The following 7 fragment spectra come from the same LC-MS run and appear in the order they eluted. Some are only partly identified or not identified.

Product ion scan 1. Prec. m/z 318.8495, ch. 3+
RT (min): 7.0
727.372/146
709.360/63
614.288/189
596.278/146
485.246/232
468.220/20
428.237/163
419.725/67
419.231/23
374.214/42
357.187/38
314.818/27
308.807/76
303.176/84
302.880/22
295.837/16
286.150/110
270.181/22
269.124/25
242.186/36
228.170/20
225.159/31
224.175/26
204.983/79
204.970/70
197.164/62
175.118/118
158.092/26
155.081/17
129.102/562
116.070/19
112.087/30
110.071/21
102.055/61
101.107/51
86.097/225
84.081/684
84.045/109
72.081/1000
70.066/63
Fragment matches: 72.08 = V immonium, 84.08 = K-NH3 immonium, 485.25 = y4, 86.10 = L/I immonium, 614.29 = y5, 428.24 = y7^2, 596.28 = y5-H2O, 727.37 = y6, 175.12 = y1, 286.15 = y2-NH3, 84.05 = E-H2O immonium, 303.18 = y2, 419.73 = y7-NH3^2, 709.36 = y6-H2O, 102.06 = E immonium, 101.11 = K immonium, 374.21 = y3, 357.19 = y3-NH3, 242.19 = internal KL, 112.09 = R-NH3 immonium, 158.09 = y1-NH3, 419.23 = y7-H2O^2, 228.17 = b2, 468.22 = y4-NH3
Likeliest peptide: VKLEE(-18.01)AQR
Chance of being right: 90%
Other contenders: none in contention

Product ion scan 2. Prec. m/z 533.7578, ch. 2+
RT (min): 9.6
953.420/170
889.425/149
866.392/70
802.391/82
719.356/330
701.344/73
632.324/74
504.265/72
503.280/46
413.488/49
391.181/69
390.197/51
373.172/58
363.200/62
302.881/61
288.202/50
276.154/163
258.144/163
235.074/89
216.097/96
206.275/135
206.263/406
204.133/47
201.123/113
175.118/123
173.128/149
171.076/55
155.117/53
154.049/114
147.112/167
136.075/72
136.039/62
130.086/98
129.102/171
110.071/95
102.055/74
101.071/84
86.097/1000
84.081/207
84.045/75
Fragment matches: 86.10 = L/I immonium, 719.36 = y6, 84.08 = K-NH3 immonium, 129.10 = y1-H2O, 953.42 = y8, 147.11 = y1, 276.15 = y2, 258.14 = y2-H2O, 173.13 = a2, 889.43 = y8-CH4SO, 201.12 = b2, 130.09 = y1-NH3, 235.07 = internal SM(+15.99), 802.39 = y7-CH4SO, 84.05 = E-H2O immonium, 102.06 = E immonium, 632.32 = y5, 701.34 = y6-H2O, 866.39 = y7, 373.17 = y3-NH3, 390.20 = y3, 503.28 = y4
Likeliest peptide: LSM(+15.99)SQ(+0.98)LNEK
Chance of being right: 55%
Other contenders: LSM(+15.99)SQLN(+0.98)EK 40%
The fragments leave the site open.

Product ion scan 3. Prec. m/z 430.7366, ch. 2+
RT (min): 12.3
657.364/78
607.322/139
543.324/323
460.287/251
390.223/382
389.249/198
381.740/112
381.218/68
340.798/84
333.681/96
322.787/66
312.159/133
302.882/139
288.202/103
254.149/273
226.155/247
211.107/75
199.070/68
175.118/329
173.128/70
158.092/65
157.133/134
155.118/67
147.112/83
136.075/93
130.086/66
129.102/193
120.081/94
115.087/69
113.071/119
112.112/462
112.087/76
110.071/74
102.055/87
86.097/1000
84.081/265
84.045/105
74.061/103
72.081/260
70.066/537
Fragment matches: 86.10 = L/I immonium, 112.11 = a1, 175.12 = y1, 543.32 = y5-CH4SO, 254.15 = b2, 460.29 = y4, 226.16 = a2, 389.25 = y3, 607.32 = y5, 74.06 = T immonium, 288.20 = y2, 657.36 = y6-CH4SO, 112.09 = R-NH3 immonium, 158.09 = y1-NH3
Likeliest peptide: (+26.02)-LNM(+15.99)ATLR
Chance of being right: 85%
Other contenders: none in contention

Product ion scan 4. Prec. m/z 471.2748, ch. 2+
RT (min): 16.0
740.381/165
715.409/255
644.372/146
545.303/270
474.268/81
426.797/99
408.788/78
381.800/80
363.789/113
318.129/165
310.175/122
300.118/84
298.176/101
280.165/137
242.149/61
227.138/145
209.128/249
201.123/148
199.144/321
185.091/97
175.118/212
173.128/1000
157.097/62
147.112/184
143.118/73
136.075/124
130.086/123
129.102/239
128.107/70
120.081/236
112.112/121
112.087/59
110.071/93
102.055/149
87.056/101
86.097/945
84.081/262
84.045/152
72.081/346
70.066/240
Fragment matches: 86.10 = L/I immonium, 72.08 = V immonium, 199.14 = a2, 545.30 = y5, 715.41 = y7, 209.13 = b2-H2O, 175.12 = y1, 84.05 = E-H2O immonium, 102.06 = E immonium, 644.37 = y6, 227.14 = b2, 280.17 = b3-H2O, 112.11 = a1, 298.18 = b3, 474.27 = y4, 242.15 = internal AVA, 112.09 = R-NH3 immonium
Likeliest peptide: (+26.02)-ISAVAVAER
Chance of being right: 85%
Other contenders: none in contention

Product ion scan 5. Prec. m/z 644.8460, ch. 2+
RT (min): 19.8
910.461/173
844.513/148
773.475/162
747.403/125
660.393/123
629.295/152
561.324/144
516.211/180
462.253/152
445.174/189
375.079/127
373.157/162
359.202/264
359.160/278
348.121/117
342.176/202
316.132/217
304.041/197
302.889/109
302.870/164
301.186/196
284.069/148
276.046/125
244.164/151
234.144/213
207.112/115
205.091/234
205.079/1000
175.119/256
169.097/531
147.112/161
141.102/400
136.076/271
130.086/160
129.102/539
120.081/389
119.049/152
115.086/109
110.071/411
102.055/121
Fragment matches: 129.10 = y1-H2O, 169.10 = b2, 141.10 = a2, 316.13 = b3, 234.14 = y2, 445.17 = b4, 516.21 = b5, 773.48 = y7, 147.11 = y1, 130.09 = y1-NH3, 462.25 = y4, 629.30 = b6, 844.51 = y8, 561.32 = y5, 660.39 = y6, 102.06 = E immonium, 348.12 = internal AM(+15.99)E
Likeliest peptide: (+26.02)-AAM(+15.99)EALVVEVSK
Chance of being right: 90%
Other contenders: none in contention

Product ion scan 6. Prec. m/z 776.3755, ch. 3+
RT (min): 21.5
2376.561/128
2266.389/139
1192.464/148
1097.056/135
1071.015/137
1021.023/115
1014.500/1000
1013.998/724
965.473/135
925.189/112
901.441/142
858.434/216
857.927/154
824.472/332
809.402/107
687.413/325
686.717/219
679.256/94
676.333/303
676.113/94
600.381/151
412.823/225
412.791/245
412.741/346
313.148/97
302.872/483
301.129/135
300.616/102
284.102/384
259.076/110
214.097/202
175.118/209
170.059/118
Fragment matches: 1014.50 = y21^2+i, 1014.00 = y21^2, 284.10 = b2-NH3, 412.74 = y8^2, 824.47 = y8, 687.41 = y7, 676.33 = y21^3, 858.43 = y17^2+i, 175.12 = y1, 857.93 = y17^2, 600.38 = y6, 901.44 = y18^2, 1071.02 = y22^2, 301.13 = b2, 965.47 = y20^2, 809.40 = y16^2, 313.15 = internal PGAS
Likeliest peptide: WNPGASPADTGDVNVHSGIIAAR, carrying a sodium ion in place of a proton (+21.982 Da) at an undetermined site
Chance of being right: 40%
Other contenders: none in contention

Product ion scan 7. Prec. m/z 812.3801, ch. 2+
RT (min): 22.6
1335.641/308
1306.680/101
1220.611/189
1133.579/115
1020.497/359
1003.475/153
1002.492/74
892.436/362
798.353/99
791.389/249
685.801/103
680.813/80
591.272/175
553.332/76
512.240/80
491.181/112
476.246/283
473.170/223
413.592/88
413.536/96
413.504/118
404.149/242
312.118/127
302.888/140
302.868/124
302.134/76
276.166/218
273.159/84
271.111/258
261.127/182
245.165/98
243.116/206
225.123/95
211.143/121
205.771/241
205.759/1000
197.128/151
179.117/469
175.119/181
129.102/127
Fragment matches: 892.44 = y8, 1020.50 = y9, 1335.64 = y12, 476.25 = y4, 271.11 = b2-H2O, 791.39 = y7, 404.15 = b3, 473.17 = b4-H2O, 276.17 = y2, 1220.61 = y11, 261.13 = a2, 175.12 = y1, 591.27 = y5, 1003.48 = y9-NH3, 1133.58 = y10, 491.18 = b4, 225.12 = b2-CH4SO, 302.13 = internal VDS, 1002.49 = y9-H2O
Likeliest peptide: (+42.01)-M(+15.99)VDSLQTSLDAETR
Chance of being right: 85%
Other contenders: none in contention

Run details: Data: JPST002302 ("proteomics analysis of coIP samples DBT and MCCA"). The sample was prepared from Mus musculus. Sample details: treatment: IgG control pull-down. The protease used was trypsin. Instrument: Q Exactive; fragmentation: HCD.